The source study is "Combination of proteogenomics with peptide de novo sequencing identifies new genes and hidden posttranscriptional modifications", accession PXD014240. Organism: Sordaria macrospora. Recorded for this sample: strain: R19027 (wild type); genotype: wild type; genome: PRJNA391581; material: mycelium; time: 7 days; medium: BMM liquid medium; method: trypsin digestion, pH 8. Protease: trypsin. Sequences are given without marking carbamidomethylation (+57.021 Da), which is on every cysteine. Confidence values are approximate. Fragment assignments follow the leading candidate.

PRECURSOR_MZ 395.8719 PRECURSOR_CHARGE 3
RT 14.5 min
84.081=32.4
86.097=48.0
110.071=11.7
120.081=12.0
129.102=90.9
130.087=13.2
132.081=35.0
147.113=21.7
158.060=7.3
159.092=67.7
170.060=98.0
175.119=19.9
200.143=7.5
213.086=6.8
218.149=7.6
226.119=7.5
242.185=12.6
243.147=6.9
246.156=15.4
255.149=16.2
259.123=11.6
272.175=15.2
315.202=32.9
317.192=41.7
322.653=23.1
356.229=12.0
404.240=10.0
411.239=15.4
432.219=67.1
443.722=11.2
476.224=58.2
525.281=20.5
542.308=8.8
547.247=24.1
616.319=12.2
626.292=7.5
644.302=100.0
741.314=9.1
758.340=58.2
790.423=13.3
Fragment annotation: [(84.081, "immonium K-17"), (86.097, "immonium L/I"), (159.092, "immonium W"), (175.119, "y1"), (213.086, "int PN[+0.9840]"), (242.185, "int LK"), (243.147, "int KN"), (246.156, "y2"), (272.175, "a2"), (317.192, "y3"), (322.653, "y6^2+"), (356.229, "int LKN"), (411.239, "b3-17"), (432.219, "y4"), (443.722, "y8^2+"), (525.281, "b4-17"), (542.308, "b4"), (547.247, "y5"), (626.292, "y6-18"), (644.302, "y6"), (741.314, "y7-17"), (758.340, "y7")]
Putative IDs: {"WLKNPN[+0.9840]DAAR": "99%"}
Precursor error: +0.0 ppm
Explained intensity: 57%
Protein's organism: Sordaria macrospora